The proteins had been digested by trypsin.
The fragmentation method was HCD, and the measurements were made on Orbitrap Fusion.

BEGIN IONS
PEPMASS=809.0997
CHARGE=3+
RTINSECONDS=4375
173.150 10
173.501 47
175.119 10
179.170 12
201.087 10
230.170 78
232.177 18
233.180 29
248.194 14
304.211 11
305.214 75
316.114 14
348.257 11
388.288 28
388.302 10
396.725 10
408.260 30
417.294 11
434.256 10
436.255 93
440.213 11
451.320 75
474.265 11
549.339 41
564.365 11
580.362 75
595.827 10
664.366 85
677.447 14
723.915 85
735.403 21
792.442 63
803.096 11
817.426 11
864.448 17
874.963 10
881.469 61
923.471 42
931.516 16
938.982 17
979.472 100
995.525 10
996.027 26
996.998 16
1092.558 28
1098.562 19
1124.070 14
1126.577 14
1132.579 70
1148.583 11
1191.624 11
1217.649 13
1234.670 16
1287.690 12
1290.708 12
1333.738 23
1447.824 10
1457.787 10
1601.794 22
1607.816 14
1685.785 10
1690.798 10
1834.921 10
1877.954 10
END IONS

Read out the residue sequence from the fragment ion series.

The precursor ion at m/z 809.0997 carries charge 3+, so its neutral mass is 2424.277 Da.

y ladder as read from the C-terminus, with water plus a proton (19.018) as the base:
y1 451.320: +432.302 = K(+304.21)
y2 580.362: +129.042 = E
y4 792.442: +212.080 = a mass that would fit D + P
y(n) 1234.670: +442.228 = a stretch that the mass alone does not identify
y(n) 1333.738: +99.068 = V
Interval from the last y ion to the full peptide (MH+): 1091.55 = a stretch that the mass alone does not identify

With a proton (1.007) as the starting point, the b ladder from the N-terminus reads:
b1 436.255: +435.248 = M with the terminal +304.21
b2 549.339: +113.084 = L/I
b3 664.366: +115.027 = D
b4 735.403: +71.037 = A
b5 864.448: +129.045 = E
b6 979.472: +115.024 = D
b7 1092.558: +113.086 = L/I
b8 1191.624: +99.066 = V

These steps get as far as [TMTpro]-MLDAEDLV[442.228 Da][212.080 Da]EK[TMTpro], leaving the gaps open. Any L could be I.

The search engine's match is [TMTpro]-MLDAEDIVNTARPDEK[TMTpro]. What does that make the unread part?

442.228 Da is NTAR, whose residues add up to 442.229.
212.080 Da is PD, whose residues add up to 212.080.
Whole peptide: calculated 2424.282 Da, measured 2424.277.

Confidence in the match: 99%
Ions assigned: AE internal at 201.087 | tag ion at 305.214 | DAE internal at 316.114 | y4(2+) at 396.725 | a1 at 408.260 | b1 at 436.255 | y1 at 451.320 | b2 at 549.339 | y2 at 580.362 | b3 at 664.366 | y10(2+) at 723.915 | b4 at 735.403 | y4 at 792.442 | prec-H2O(3+) at 803.096 | b12(2+) at 817.426 | b5 at 864.448 | y13(2+) at 881.469 | b14(2+) at 923.471 | y5-NH3 at 931.516 | y14(2+) at 938.982 | b6 at 979.472 | y15(2+) at 995.525 | b7 at 1092.558 | b8 at 1191.624 | y8-NH3 at 1217.649 | y8 at 1234.670 | y9 at 1333.738